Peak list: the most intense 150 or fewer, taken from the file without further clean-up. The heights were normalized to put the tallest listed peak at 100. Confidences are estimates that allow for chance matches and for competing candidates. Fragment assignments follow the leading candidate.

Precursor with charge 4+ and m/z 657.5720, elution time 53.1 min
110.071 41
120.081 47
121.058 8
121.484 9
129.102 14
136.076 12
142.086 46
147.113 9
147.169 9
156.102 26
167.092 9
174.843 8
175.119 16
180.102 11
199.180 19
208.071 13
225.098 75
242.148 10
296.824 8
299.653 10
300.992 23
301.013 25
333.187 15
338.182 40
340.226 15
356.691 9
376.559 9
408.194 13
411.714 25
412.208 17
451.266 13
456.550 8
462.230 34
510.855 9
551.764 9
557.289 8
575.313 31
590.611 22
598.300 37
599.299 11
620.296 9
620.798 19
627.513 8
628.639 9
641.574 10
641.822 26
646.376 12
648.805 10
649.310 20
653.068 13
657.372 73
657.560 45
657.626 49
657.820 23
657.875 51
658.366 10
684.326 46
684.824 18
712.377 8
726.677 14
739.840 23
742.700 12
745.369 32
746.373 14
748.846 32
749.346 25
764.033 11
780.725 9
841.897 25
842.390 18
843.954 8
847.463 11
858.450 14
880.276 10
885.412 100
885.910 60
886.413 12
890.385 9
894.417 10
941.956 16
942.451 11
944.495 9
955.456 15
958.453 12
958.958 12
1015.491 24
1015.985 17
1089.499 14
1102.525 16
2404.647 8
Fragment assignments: 175.119 [y1]; 333.187 [y3]; 462.230 [y4]; 575.313 [y5]; 712.377 [y6]; 356.691 [y6^2]; 955.456 [y8]; 1102.525 [y9]; 551.764 [y9^2]; 620.296 [y10^2]; 648.805 [y11^2]; 684.326 [y12^2]; 456.550 [y12^3]; 748.846 [y13^2]; 841.897 [y14^2]; 885.412 [y15^2]; 590.611 [y15^3]; 941.956 [y16^2]; 1015.491 [y17^2]; 764.033 [y19^3]; 225.098 [b2]; 338.182 [b3]; 451.266 [b4]; 598.300 [b5]; 299.653 [b5^2]; 745.369 [b6]; 858.450 [b7]; 894.417 [b15^2]; 958.453 [b16^2]; 411.714 [y7-H2O^2]; 412.208 [y7-NH3^2]; 739.840 [y13-H2O^2]; 557.289 [b9-H2O^2]; 641.574 [p-CH4SO^4]; 653.068 [p-H2O^4]; 408.194 [int LM(ox)F]; 110.071 [H immonium]; 120.081 [F immonium]; 599.299 [b5 isotope]; 641.822 [p-CH4SO^4 isotope]; 684.824 [y12^2 isotope]; 746.373 [b6 isotope]; 749.346 [y13^2 isotope]; 885.910 [y15^2 isotope]; 886.413 [y15^2 2nd isotope]; 942.451 [y16^2 isotope]; 958.958 [b16^2 isotope]; 1015.985 [y17^2 isotope]
Peptide: SHLLM(ox)FLSK(cm)EAGHFDQHLESAR (fair, 75%)
Measured neutral mass: 2626.259 Da

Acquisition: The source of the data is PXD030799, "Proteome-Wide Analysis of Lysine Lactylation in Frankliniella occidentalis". This one is from Frankliniella sp. BIOUG14947-G11. Sample conditions: material: whole insect; extract: anti-lactyllysine immunoaffinity enrichment. Digestion: trypsin. MS2 spectra: HCD, acquired on Q Exactive HF.